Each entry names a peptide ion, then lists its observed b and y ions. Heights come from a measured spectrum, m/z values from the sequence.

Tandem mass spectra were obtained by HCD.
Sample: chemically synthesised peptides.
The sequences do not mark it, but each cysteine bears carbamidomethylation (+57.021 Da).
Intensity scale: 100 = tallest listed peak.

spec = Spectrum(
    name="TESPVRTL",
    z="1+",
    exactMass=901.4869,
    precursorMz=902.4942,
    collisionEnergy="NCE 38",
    mass_to_charge=[801.4465, 771.3995, 672.4039, 670.3519, 585.3719, 415.1823, 389.2507, 318.1296, 233.1496, 231.0975],
    intensity=[7, 11, 100, 28, 23, 18, 15, 33, 12, 37],
    assignment=["y7", "b7", "y6", "b6", "y5", "b4", "y3", "b3", "y2", "b2"]
)

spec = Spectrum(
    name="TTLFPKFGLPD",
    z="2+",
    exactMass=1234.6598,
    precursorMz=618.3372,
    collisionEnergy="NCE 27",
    mass_to_charge=[1033.5717, 1005.5768, 920.4876, 892.4927, 773.4192, 676.3665, 548.2715, 463.2551, 460.7475, 387.2133, 344.1816, 316.1867, 231.0975, 203.1026],
    intensity=[12, 28, 22, 3, 58, 3, 1, 7, 3, 6, 1, 16, 100, 17],
    assignment=["y9", "b9", "y8", "b8", "y7", "y6", "y5", "b4", "y8^2+", "y7^2+", "y3", "b3", "y2", "b2"]
)

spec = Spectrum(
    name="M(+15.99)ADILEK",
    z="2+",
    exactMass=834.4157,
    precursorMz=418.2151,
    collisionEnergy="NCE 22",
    mass_to_charge=[689.3174, 688.3876, 617.3505, 560.2748, 502.3235, 447.1908, 389.2395, 334.1067, 309.1789, 276.1554, 219.0798, 147.1128],
    intensity=[5, 64, 100, 8, 30, 16, 46, 16, 1, 41, 34, 61],
    assignment=["b6", "y6", "y5", "b5", "y4", "b4", "y3", "b3", "y5^2+", "y2", "b2", "y1"]
)

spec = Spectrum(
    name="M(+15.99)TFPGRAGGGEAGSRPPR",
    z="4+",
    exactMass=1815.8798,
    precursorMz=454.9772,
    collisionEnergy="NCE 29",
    mass_to_charge=[557.2888, 556.2838, 523.6062, 520.7653, 474.5834, 446.2107, 442.2325, 396.1588, 370.7117, 369.2245, 249.0903, 175.1190],
    intensity=[15, 2, 39, 2, 100, 4, 6, 2, 9, 2, 5, 2],
    assignment=["y17^3+", "y12^2+", "y16^3+", "y11^2+", "y15^3+", "b9^2+", "y14^3+", "b3", "y7^2+", "y3", "b2", "y1"]
)

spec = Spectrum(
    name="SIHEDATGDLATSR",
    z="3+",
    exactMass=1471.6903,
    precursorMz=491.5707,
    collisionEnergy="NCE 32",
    mass_to_charge=[1039.4691, 926.3850, 820.4159, 811.3581, 754.3366, 719.3682, 662.3468, 653.2889, 582.2518, 547.3198, 467.2249, 434.2358, 406.1827, 377.6719, 363.1987, 338.1823, 274.1635, 262.1510, 201.1234, 175.1190],
    intensity=[2, 36, 1, 4, 7, 15, 9, 22, 15, 26, 9, 100, 1, 3, 59, 14, 2, 9, 8, 14],
    assignment=["b10", "b9", "y8", "b8", "b7", "y7", "y6", "b6", "b5", "y5", "b4", "y4", "b8^2+", "b7^2+", "y3", "b3", "y5^2+", "y2", "b2", "y1"]
)

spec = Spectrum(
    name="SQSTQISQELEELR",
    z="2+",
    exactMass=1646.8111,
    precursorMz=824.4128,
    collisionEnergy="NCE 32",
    mass_to_charge=[1432.7278, 1345.6958, 1244.6481, 1116.5895, 1003.5055, 916.4734, 788.4149, 659.3723, 645.3203, 546.2882, 532.2361, 417.2456, 404.1776, 303.1299, 288.2030, 216.0979, 175.1190],
    intensity=[27, 14, 20, 45, 100, 15, 14, 16, 5, 12, 6, 12, 3, 13, 17, 54, 11],
    assignment=["y12", "y11", "y10", "y9", "y8", "y7", "y6", "y5", "b6", "y4", "b5", "y3", "b4", "b3", "y2", "b2", "y1"]
)

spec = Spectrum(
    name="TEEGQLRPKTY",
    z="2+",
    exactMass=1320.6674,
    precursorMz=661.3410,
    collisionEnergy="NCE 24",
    mass_to_charge=[1091.5844, 1039.5531, 962.5418, 905.5203, 814.4053, 777.4617, 664.3777, 658.3043, 610.8171, 570.8040, 546.2958, 545.2202, 520.2802, 508.2766, 481.7745, 360.1401, 283.1288, 231.0975],
    intensity=[50, 40, 40, 10, 70, 30, 50, 10, 20, 100, 90, 10, 20, 60, 10, 30, 40, 80],
    assignment=["y9", "b9", "y8", "y7", "b7", "y6", "y5", "b6", "y10^2+", "b10^2+", "y9^2+", "b5", "b9^2+", "y4", "y8^2+", "b3", "y2", "b2"]
)

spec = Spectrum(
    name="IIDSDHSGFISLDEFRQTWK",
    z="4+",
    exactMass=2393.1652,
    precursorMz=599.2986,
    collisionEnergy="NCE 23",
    mass_to_charge=[972.4421, 857.4334, 813.9174, 761.0343, 723.3396, 711.8724, 684.9973, 655.9866, 655.3304, 617.6443, 497.7589, 227.1754],
    intensity=[1, 3, 2, 35, 100, 2, 4, 1, 4, 2, 2, 11],
    assignment=["b9", "y14^2+", "y13^2+", "y19^3+", "y18^3+", "y11^2+", "y17^3+", "y16^3+", "y10^2+", "y15^3+", "y7^2+", "b2"]
)

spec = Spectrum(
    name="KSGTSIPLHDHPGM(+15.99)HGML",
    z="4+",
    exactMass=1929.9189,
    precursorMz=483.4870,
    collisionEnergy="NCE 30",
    mass_to_charge=[1147.4772, 1036.5422, 1010.4183, 921.5153, 895.3913, 784.4564, 779.3687, 758.3324, 737.8590, 735.8527, 679.3106, 661.2796, 630.7842, 604.2582, 601.6153, 600.6154, 587.3042, 574.3195, 574.2422, 556.9352, 537.9280, 518.7747, 490.9042, 461.2354, 457.2228, 453.2095, 443.2299, 391.8719, 383.1639, 379.6698, 374.2034, 336.1898, 320.1638, 263.1424, 216.1343, 132.1019],
    intensity=[1, 3, 3, 1, 5, 2, 3, 18, 3, 2, 100, 5, 17, 1, 2, 4, 11, 41, 31, 47, 9, 5, 1, 92, 7, 54, 42, 1, 1, 36, 4, 1, 2, 7, 3, 22],
    assignment=["y10", "b10", "y9", "b9", "y8", "b8", "y14^2+", "y7", "b14^2+", "y13^2+", "y12^2+", "y6", "y11^2+", "y5", "y17^3+", "b17^3+", "b11^2+", "b6", "y10^2+", "b16^3+", "b15^3+", "b10^2+", "y13^3+", "b5", "y4", "y12^3+", "b13^3+", "b11^3+", "y10^3+", "y7^2+", "b4", "b7^2+", "y3", "y2", "b2", "y1"]
)

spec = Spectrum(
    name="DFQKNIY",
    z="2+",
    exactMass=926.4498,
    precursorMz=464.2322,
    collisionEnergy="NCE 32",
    mass_to_charge=[746.3832, 665.3617, 633.2991, 537.3031, 519.2562, 391.1612, 295.1652, 263.1026, 182.0812],
    intensity=[15, 5, 58, 11, 10, 14, 3, 18, 100],
    assignment=["b6", "y5", "b5", "y4", "b4", "b3", "y2", "b2", "y1"]
)

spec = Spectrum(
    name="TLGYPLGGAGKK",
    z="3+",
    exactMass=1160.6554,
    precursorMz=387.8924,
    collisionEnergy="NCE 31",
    mass_to_charge=[947.5309, 727.4461, 630.3933, 532.2766, 517.3093, 474.2691, 460.2878, 445.7584, 435.2238, 403.2664, 364.2267, 332.2292, 275.2078, 272.1605, 259.1583, 230.6475, 215.1390, 202.1368, 147.1128],
    intensity=[1, 53, 32, 8, 100, 2, 11, 4, 16, 8, 89, 12, 4, 16, 6, 6, 20, 2, 9],
    assignment=["y10", "y8", "y7", "b5", "y6", "y10^2+", "y5", "y9^2+", "b4", "y4", "y8^2+", "y3", "y2", "b3", "y6^2+", "y5^2+", "b2", "y4^2+", "y1"]
)

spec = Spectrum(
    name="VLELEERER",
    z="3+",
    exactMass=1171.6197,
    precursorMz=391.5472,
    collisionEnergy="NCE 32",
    mass_to_charge=[831.4319, 718.3478, 589.3052, 537.2829, 480.7409, 460.2627, 416.2196, 359.6776, 304.1616, 295.1562, 230.6350, 213.1598, 175.1190],
    intensity=[2, 3, 2, 100, 99, 3, 42, 4, 6, 26, 11, 7, 18],
    assignment=["y6", "y5", "y4", "y8^2+", "y7^2+", "y3", "y6^2+", "y5^2+", "y2", "y4^2+", "y3^2+", "b2", "y1"]
)

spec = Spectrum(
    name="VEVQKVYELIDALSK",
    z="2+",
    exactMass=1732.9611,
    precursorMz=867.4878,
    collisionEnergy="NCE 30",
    mass_to_charge=[1505.8574, 1406.7889, 1387.7467, 1316.7096, 1278.7303, 1201.6827, 1150.6354, 1088.5986, 1051.5670, 975.5146, 888.5037, 846.4720, 817.9536, 759.4611, 753.4323, 703.8981, 694.3770, 683.4086, 658.8585, 646.3770, 639.8688, 601.3450, 584.3402, 544.8030, 533.2930, 456.2453, 418.2660, 347.2289, 328.1867, 234.1448, 229.1183, 147.1128],
    intensity=[5, 11, 7, 9, 39, 8, 69, 17, 92, 11, 23, 14, 10, 21, 45, 14, 8, 54, 18, 18, 17, 4, 19, 7, 35, 24, 33, 19, 35, 54, 100, 18],
    assignment=["y13", "y12", "b12", "b11", "y11", "b10", "y10", "b9", "y9", "b8", "y8", "b7", "y14^2+", "y7", "y13^2+", "y12^2+", "b12^2+", "b6", "b11^2+", "y6", "y11^2+", "b10^2+", "b5", "b9^2+", "y5", "b4", "y4", "y3", "b3", "y2", "b2", "y1"]
)

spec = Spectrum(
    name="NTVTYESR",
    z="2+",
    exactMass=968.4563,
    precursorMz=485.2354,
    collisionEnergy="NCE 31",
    mass_to_charge=[855.4207, 754.3730, 655.3046, 554.2569, 391.1936, 315.1663, 262.1510, 216.0979, 175.1190],
    intensity=[4, 59, 100, 24, 10, 4, 19, 22, 15],
    assignment=["y7", "y6", "y5", "y4", "y3", "b3", "y2", "b2", "y1"]
)